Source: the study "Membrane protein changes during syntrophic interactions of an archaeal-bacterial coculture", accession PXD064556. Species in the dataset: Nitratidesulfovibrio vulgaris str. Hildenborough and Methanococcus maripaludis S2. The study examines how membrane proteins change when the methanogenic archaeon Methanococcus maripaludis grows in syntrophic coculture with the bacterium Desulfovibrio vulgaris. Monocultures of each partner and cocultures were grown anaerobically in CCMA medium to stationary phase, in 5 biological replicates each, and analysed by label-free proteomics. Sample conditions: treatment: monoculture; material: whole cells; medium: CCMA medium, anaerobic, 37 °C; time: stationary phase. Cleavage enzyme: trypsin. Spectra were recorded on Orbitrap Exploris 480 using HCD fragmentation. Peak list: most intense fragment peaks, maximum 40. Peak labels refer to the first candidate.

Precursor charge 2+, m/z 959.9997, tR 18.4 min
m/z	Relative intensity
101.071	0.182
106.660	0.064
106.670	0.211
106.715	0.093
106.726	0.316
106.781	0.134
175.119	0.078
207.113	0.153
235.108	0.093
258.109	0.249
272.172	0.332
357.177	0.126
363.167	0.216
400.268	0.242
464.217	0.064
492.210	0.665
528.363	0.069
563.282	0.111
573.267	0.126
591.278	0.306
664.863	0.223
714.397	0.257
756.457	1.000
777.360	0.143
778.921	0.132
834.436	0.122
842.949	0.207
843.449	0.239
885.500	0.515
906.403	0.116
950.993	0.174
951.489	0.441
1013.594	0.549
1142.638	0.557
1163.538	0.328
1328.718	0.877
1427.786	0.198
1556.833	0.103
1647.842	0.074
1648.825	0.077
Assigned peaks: 756.457 -> y6, 1328.718 -> y10, 492.210 -> b4, 1142.638 -> y9, 1013.594 -> y8, 885.500 -> y7, 951.489 -> parent-17(2+), 272.172 -> y2, 1163.538 -> b9, 591.278 -> b5, 714.397 -> y11(2+), 258.109 -> int(QE), 400.268 -> y3, 843.449 -> y13(2+) iso1, 664.863 -> y10(2+), 363.167 -> b3, 842.949 -> y13(2+), 1427.786 -> y11, 101.071 -> imm. Q, 950.993 -> parent-18(2+), 207.113 -> a2, 777.360 -> b6, 778.921 -> y12(2+), 573.267 -> b5-18, 357.177 -> int(QEV), 834.436 -> y13-17(2+), 906.403 -> b7, 563.282 -> a5, 1556.833 -> y12, 235.108 -> b2, 175.119 -> y1, 528.363 -> y4, 464.217 -> a4
Suggested sequence: SFQEVWEKEPMKKPR (99%)
Modifications: none
Explained intensity: 90%
Bond coverage: 12 of 14
Source protein: Large ribosomal subunit protein uL5 (rpl5, Q6LXE0)
Observed mass: 1917.985 Da
Order not shown by the fragments: S1-F2, P10-M11